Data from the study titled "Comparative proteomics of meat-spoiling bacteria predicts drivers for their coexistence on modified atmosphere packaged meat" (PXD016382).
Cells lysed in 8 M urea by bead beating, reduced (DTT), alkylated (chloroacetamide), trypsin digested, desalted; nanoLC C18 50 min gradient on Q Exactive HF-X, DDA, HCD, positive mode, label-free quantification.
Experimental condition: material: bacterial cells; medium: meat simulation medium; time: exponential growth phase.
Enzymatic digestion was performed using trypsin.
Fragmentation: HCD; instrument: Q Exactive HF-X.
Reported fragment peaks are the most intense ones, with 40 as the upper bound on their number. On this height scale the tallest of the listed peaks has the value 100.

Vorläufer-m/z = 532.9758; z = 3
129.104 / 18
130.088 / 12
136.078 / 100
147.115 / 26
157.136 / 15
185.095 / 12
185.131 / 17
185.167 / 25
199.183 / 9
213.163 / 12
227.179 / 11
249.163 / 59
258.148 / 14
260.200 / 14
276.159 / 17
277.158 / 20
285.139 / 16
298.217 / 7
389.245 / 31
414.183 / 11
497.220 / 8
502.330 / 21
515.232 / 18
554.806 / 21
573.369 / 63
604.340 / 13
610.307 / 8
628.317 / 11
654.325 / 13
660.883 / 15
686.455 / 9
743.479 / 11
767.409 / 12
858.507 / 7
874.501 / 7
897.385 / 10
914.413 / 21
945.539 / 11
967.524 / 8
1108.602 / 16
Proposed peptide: YLLVYADKIEEIK, probability 0.99
Bond coverage: 8 of 12; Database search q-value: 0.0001; Neutral mass: 1595.906 Da; Stretches of unproven order: Y1-L2, D7-E10
What each peak is:
129.104  y1-H2O
130.088  y1-NH3
136.078  Y immonium
147.115  y1
185.167  internal LV-CO
199.183  internal LL-CO
213.163  internal LV
227.179  internal LL
249.163  a2
260.200  y2
277.158  b2
389.245  y3
554.806  y9++
604.340  y10++
660.883  y11++
874.501  y7
945.539  y8
1108.602  y9
Probable second peptide in the scan: FHETLNDGLAILEK, charge 3, m/z 533.96; its peaks: y2 276.159, b2 285.139, b3 414.183, y4 502.330, b4 515.232, y5 573.369, b5 628.317, y6 686.455, y7 743.479, y8 858.507, b8 914.413